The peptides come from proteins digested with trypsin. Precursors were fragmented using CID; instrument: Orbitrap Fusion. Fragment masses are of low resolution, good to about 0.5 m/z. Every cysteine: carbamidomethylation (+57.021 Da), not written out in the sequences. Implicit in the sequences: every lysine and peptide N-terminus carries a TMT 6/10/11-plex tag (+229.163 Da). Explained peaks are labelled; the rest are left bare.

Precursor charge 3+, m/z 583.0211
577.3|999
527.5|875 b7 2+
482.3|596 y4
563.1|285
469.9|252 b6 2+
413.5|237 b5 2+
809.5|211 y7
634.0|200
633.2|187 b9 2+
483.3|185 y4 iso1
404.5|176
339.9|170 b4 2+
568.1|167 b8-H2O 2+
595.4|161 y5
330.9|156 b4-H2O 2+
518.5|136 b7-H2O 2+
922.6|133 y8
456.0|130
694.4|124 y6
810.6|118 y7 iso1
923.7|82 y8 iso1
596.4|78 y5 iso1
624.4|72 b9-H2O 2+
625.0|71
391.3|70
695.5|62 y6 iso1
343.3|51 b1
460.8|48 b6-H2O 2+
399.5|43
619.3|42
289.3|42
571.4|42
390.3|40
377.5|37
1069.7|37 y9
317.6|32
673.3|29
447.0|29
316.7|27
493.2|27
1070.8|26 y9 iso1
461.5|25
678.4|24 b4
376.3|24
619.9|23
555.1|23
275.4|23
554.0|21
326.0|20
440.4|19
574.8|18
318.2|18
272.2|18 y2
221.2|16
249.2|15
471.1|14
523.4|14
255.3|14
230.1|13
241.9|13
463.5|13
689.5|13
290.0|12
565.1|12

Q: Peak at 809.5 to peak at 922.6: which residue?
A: Gap: 113.1 | Match: leucine or isoleucine (L/I) | Residue mass: 113.1

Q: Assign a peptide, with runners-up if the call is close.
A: LPHTFIDVIPLPR - very strong

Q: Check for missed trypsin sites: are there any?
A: It has none.